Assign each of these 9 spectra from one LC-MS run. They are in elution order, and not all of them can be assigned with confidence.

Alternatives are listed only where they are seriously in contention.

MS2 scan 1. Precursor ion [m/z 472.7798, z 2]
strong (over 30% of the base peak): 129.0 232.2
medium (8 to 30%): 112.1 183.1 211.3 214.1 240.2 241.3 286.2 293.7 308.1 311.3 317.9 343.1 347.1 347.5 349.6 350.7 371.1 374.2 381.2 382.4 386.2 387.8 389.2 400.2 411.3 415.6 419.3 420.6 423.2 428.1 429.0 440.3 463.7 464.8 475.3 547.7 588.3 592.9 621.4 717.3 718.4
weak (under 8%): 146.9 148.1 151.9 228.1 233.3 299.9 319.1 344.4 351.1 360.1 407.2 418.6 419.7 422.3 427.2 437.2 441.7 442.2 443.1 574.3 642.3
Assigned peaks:
232.2,y_2+
347.1,y_3+
475.3,y_4+
588.3,y_5+
717.3,y_6+
423.2,y_7++
228.1,b_2+
214.1,y_2-H2O+
442.2,a_4+
463.7,precursor-H2O++
718.4,y_6+ M+1
Top hit: VKEIKN[+0.9840]GR
Confidence: 99%

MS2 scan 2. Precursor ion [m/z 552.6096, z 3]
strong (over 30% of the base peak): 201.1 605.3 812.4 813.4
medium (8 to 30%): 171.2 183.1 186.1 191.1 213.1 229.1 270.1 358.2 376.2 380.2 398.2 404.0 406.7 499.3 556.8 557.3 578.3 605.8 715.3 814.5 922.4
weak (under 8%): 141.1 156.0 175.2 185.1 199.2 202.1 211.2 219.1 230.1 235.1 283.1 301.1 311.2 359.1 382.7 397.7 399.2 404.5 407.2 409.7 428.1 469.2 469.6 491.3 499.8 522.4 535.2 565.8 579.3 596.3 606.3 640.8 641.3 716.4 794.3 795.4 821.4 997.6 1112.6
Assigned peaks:
175.2,y_1+
491.3,y_4+
578.3,y_5+
715.3,y_6+
812.4,y_7+
406.7,y_7++
997.6,y_9+
499.3,y_9++
1112.6,y_10+
556.8,y_10++
605.3,y_11++
404.0,y_11+++
640.8,y_12++
229.1,b_2+
376.2,b_3+
794.3,y_7-H2O+
795.4,y_7-NH3+
596.3,y_11-H2O++
211.2,b_2-H2O+
201.1,a_2+
358.2,b_3-H2O+ or y_6++
579.3,y_5+ M+1
813.4,y_7+ M+1
Top hit: EVFAPDGKPHSTNTR
Confidence: 99%

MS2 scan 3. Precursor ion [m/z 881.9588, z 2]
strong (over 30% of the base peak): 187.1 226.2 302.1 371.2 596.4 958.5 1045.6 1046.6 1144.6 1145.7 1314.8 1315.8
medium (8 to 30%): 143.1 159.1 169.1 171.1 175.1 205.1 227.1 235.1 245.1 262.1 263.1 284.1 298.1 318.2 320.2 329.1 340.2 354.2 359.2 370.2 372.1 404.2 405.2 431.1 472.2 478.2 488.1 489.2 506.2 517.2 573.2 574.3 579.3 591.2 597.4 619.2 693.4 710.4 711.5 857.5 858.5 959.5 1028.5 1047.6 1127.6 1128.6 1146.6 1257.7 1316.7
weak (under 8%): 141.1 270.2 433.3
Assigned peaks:
175.1,y_1+
371.2,y_3+
596.4,y_5+
710.4,y_6+
857.5,y_7+
958.5,y_8+
1045.6,y_9+
1144.6,y_10+
1257.7,y_11+
1314.8,y_12+
187.1,b_2+
302.1,b_3+
506.2,b_5+
619.2,b_6+
354.2,y_3-NH3+
693.4,y_6-NH3+
1028.5,y_9-NH3+
1127.6,y_10-NH3+
169.1,b_2-H2O+
284.1,b_3-H2O+
431.1,b_4-H2O+
488.1,b_5-H2O+
159.1,a_2+
478.2,a_5+
591.2,a_6+
372.1,y_3+ M+1
597.4,y_5+ M+1
711.5,y_6+ M+1
858.5,y_7+ M+1
959.5,y_8+ M+1
1046.6,y_9+ M+1
1128.6,y_10-NH3+ M+1
1145.7,y_10+ M+1
1315.8,y_12+ M+1
Top hit: GEDFGIVSTFNPKPVR
Confidence: 99%

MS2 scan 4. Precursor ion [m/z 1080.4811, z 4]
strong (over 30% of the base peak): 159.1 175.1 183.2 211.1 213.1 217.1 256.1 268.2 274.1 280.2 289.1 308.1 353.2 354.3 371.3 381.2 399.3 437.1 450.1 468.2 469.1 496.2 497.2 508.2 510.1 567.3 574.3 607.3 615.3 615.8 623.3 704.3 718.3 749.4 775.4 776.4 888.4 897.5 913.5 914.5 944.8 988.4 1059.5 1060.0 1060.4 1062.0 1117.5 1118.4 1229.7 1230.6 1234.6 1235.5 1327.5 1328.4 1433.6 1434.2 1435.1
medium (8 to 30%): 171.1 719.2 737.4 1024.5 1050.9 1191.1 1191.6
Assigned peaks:
175.1,y_1+
274.1,y_2+
371.3,y_3+
913.5,y_7+
1229.7,y_10+
1060.0,y_20++
1117.5,y_21++
1191.1,y_22++
1234.6,y_23++
1327.5,y_24++
1433.6,y_26++
308.1,b_2+
437.1,b_3+
508.2,b_4+
718.3,b_6+
775.4,b_7+
888.4,b_8+
1050.9,y_20-H2O++
280.2,a_2+
159.1,imm W
Top hit: C[+57.0215]FEAPLGLDASEYPDWSFDGSSTGQAEGN[+0.9840]NSDC[+57.0215]ILRPVR
Confidence: 55%
Lower-ranked matches: C[+57.0215]FEAPLGLDASEYPDWSFDGSSTGQ[+0.9840]AEGNNSDC[+57.0215]ILRPVR (25%); C[+57.0215]FEAPLGLDASEYPDWSFDGSSTGQAEGNN[+0.9840]SDC[+57.0215]ILRPVR (10%)
The fragments leave the site open.

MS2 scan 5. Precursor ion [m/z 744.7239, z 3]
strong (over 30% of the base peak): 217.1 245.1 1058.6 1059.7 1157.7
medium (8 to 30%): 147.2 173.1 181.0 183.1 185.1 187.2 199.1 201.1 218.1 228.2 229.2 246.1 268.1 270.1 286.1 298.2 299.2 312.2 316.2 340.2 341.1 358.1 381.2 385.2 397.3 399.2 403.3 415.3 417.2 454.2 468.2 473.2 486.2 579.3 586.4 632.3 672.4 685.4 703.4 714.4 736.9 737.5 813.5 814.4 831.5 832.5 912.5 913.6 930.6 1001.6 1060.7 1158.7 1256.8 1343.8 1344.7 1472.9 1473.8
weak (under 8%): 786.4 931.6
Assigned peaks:
147.2,y_1+
246.1,y_2+
173.1,y_3++
632.3,y_6+
703.4,y_7+
831.5,y_8+
930.6,y_9+
1001.6,y_10+
1058.6,y_11+
1157.7,y_12+
1256.8,y_13+
1343.8,y_14+
672.4,y_14++
1472.9,y_15+
736.9,y_15++
786.4,y_16++
245.1,b_2+
358.1,b_3+
473.2,b_4+
228.2,y_2-H2O+
229.2,y_2-NH3+
685.4,y_7-H2O+
813.5,y_8-H2O+
340.2,b_3-H2O+
217.1,a_2+
832.5,y_8+ M+1
931.6,y_9+ M+1
1059.7,y_11+ M+1
1158.7,y_12+ M+1
1344.7,y_14+ M+1
1473.8,y_15+ M+1
Top hit: DELDSTVESVVGAVKATGEVVK
Confidence: 99%

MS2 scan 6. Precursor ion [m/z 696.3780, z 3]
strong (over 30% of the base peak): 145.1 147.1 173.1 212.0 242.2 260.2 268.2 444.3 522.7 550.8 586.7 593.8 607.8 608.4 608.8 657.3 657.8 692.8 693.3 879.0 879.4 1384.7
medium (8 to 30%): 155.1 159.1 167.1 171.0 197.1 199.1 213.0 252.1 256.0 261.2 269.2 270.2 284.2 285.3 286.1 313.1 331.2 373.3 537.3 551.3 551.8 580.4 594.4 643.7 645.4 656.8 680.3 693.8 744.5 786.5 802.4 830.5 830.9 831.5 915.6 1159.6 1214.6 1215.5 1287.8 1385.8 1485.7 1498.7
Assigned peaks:
147.1,y_1+
260.2,y_2+
373.3,y_3+
444.3,y_4+
1159.6,y_10+
580.4,y_10++
645.4,y_11++
680.3,y_12++
802.4,y_14++
830.9,y_15++
879.4,y_16++
586.7,y_16+++
643.7,y_18+++
159.1,b_2+
331.2,b_4+
242.2,y_2-H2O+
212.0,b_3-H2O+
313.1,b_4-H2O+
Top hit: GTATPGNEAEFRQ[+0.9840]ALVALLK
Confidence: 75%
Lower-ranked matches: GTATPGN[+0.9840]EAEFRQALVALLK (10%)
The fragments leave the site open.

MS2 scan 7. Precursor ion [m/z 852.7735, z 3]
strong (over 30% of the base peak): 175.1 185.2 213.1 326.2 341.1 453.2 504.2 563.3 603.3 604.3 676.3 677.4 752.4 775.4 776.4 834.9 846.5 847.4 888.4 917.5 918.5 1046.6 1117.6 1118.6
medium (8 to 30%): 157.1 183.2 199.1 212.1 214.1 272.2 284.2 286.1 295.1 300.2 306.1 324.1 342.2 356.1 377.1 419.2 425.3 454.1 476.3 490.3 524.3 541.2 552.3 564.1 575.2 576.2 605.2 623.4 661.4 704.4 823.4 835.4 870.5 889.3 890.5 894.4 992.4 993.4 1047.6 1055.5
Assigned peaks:
175.1,y_1+
306.1,y_2+
377.1,y_3+
476.3,y_4+
563.3,y_5+
676.3,y_6+
775.4,y_7+
846.5,y_8+
917.5,y_9+
1046.6,y_10+
1117.6,y_11+
834.9,y_16++
185.2,b_2+
286.1,b_3+
888.4,b_9+
870.5,b_9-H2O+
157.1,y_1-H2O+ or a_2+
564.1,y_5+ M+1
677.4,y_6+ M+1
776.4,y_7+ M+1
847.4,y_8+ M+1
889.3,b_9+ M+1
918.5,y_9+ M+1
1047.6,y_10+ M+1
1118.6,y_11+ M+1
Top hit: ALTPGGEYVPPEEVAEAAVLSVAMR
Confidence: 99%

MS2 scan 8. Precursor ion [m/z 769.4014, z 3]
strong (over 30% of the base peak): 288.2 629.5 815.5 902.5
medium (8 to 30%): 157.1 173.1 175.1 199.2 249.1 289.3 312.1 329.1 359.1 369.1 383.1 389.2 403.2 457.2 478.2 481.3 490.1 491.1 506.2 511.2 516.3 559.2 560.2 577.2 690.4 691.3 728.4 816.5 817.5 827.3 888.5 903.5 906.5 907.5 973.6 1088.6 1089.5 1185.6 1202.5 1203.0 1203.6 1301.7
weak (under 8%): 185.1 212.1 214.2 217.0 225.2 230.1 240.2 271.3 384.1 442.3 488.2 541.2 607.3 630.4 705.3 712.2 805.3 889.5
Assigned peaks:
175.1,y_1+
288.2,y_2+
403.2,y_3+
516.3,y_4+
629.5,y_5+
728.4,y_6+
815.5,y_7+
902.5,y_8+
973.6,y_9+
1088.6,y_10+
1202.5,y_11+
1301.7,y_12+
249.1,b_2+
506.2,b_5+
577.2,b_6+
690.4,b_7+
805.3,b_8+
906.5,b_9+
157.1,y_1-H2O+
271.3,y_2-NH3+
1185.6,y_11-NH3+
389.2,b_4-H2O+
488.2,b_5-H2O+
559.2,b_6-H2O+
888.5,b_9-H2O+
630.4,y_5+ M+1
816.5,y_7+ M+1
889.5,b_9-H2O+ M+1
903.5,y_8+ M+1
1089.5,y_10+ M+1
Top hit: M[+15.9949]TSAVALDTVVNDASSVLIDIR
Confidence: 99%

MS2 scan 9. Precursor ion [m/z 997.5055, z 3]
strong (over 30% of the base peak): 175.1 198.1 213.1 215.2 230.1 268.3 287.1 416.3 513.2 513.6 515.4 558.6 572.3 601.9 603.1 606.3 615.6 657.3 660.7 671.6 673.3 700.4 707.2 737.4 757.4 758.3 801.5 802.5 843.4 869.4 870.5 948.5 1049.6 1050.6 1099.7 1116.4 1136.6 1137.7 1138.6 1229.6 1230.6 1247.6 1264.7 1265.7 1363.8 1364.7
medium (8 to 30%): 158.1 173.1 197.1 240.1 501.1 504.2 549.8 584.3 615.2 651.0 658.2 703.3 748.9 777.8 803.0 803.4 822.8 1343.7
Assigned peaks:
175.1,y_1+
416.3,y_3+
515.4,y_4+
572.3,y_5+
700.4,y_6+
801.5,y_7+
948.5,y_8+
1049.6,y_9+
1136.6,y_10+
1264.7,y_11+
1363.8,y_12+
173.1,b_2+
657.3,b_6+
869.4,b_8+
1116.4,b_10+
1229.6,b_11+
615.2,b_11++
707.2,b_13++
158.1,y_1-NH3+
549.8,b_10-H2O++
748.9,b_14-H2O++
802.5,y_7+ M+1
870.5,b_8+ M+1
1050.6,y_9+ M+1
1137.7,y_10+ M+1
1230.6,b_11+ M+1
1265.7,y_11+ M+1
Top hit: N[+0.9840]GVDRNPDC[+57.0215]SLLATLVQSTFTQGVQLR
Confidence: 90%
Lower-ranked matches: NGVDRN[+0.9840]PDC[+57.0215]SLLATLVQSTFTQGVQLR (5%)
The fragments leave the site open.

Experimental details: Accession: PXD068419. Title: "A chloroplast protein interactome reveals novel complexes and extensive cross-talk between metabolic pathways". Sample: Chlamydomonas reinhardtii. Sample details: material: cells; genotype: expressing Venus-3xFLAG-tagged chloroplast protein; treatment: anti-FLAG affinity purification; medium: TP medium, air bubbling, 150 umol photons m-2 s-1 light; extract: FLAG pull-down eluate, in-gel tryptic digest. Digestion: trypsin. Instrument: Orbitrap Fusion Lumos. MS2 resolution: low (0.5 m/z tolerance).